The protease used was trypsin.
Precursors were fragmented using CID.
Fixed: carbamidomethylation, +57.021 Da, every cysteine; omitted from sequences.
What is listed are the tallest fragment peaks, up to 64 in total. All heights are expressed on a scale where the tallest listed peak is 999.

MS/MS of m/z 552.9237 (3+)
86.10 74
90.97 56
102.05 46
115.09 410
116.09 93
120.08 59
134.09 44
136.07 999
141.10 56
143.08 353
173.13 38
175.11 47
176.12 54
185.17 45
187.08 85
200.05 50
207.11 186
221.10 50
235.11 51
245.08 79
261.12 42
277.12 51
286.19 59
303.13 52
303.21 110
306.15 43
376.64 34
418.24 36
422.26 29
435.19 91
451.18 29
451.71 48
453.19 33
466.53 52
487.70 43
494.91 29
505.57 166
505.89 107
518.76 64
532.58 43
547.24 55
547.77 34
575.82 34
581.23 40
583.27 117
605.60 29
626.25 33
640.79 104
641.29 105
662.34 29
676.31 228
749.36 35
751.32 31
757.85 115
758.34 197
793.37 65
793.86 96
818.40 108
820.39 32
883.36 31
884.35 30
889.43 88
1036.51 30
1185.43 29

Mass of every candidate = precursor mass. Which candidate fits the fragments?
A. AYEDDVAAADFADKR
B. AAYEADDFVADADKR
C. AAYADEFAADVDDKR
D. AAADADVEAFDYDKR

Pick C, AAYADEFAADVDDKR. The counts of b and y ions that match are 4 for A, 11 for B, 13 for C and 5 for D.

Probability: 99%
Annotated peaks: 136.07 [imm(Y)], 115.09 [a2], 143.08 [b2], 676.31 [y12++], 758.34 [y13++ isotope], 505.57 [y13+++], 583.27 [y10++], 757.85 [y13++], 303.21 [y2], 818.40 [y7], 641.29 [y11++ isotope], 640.79 [y11++], 889.43 [y8], 245.08 [int(DE)], 793.37 [y14++], 518.76 [y9++], 286.19 [y2-NH3], 120.08 [imm(F)], 547.24 [precursor-NH3+++], 235.11 [int(AY)], 277.12 [int(EF)], 102.05 [imm(E)], 306.15 [b3], 418.24 [y3], 1036.51 [y9]